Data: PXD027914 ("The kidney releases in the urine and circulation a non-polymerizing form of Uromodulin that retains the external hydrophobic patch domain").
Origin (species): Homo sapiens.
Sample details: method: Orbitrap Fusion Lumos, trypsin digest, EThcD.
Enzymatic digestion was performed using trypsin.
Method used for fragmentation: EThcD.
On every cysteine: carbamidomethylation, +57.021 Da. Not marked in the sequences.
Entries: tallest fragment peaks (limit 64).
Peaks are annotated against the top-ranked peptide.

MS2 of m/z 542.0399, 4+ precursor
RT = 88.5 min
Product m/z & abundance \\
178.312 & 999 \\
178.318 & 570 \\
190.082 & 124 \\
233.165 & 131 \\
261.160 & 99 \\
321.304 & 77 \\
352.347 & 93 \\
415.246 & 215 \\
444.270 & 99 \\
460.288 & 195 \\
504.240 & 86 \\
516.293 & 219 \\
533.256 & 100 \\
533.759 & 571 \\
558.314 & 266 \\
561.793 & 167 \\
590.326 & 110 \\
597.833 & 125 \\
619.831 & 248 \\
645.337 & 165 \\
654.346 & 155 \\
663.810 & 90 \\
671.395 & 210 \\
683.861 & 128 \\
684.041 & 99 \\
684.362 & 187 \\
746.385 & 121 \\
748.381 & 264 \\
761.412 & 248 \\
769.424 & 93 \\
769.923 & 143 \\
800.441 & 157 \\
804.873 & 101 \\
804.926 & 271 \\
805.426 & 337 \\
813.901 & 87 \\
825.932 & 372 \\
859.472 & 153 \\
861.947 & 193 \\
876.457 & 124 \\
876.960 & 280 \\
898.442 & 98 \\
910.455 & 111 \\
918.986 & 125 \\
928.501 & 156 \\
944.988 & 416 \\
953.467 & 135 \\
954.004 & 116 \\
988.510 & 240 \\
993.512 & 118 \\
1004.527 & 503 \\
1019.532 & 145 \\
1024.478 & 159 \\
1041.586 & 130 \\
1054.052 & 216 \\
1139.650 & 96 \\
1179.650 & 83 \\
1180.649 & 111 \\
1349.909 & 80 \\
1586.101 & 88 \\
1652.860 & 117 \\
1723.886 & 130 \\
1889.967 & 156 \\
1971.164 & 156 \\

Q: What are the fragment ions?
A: 460.288 -> y4+; 597.833 -> y10++; 769.424 -> y13++; 444.270 -> z4+; 558.314 -> z5+; 671.395 -> z6+; 800.441 -> z7+; 928.501 -> z8+; 1041.586 -> z9+; 654.346 -> z11++; 761.412 -> z13++; 825.932 -> z14++; 876.457 -> z15++; 944.988 -> z16++; 261.160 -> b2+; 1889.967 -> b16+; 415.246 -> c3+; 516.293 -> c4+; 645.337 -> c5+; 746.385 -> c6+; 859.472 -> c7+; 988.510 -> c8+; 619.831 -> c10++; 683.861 -> c11++; 748.381 -> c12++; 804.926 -> c13++; 861.947 -> c14++; 954.004 -> c16++; 1004.527 -> c17++; 1179.650 -> z10+H+; 953.467 -> b8-H2O+; 233.165 -> a2+; 684.362 -> c11++ 13C; 769.923 -> y13++ 13C; 805.426 -> c13++ 13C; 1180.649 -> z10+H+ 13C

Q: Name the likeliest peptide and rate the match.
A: LFHTETLEHLQEINIATR - confident

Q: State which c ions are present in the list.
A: c3, c4, c5, c6, c7, c8, c10, c11, c12, c13, c14, c16 and c17.

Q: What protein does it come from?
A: Rho guanine nucleotide exchange factor 10-like protein (ARHGEF10L, Q9HCE6), residues 1038 to 1055.

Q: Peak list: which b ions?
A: b2 and b16.

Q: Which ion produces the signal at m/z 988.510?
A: m/z 988.510 is due to c8+, that is, the first 8 residues (LFHTETLE), charge 1+.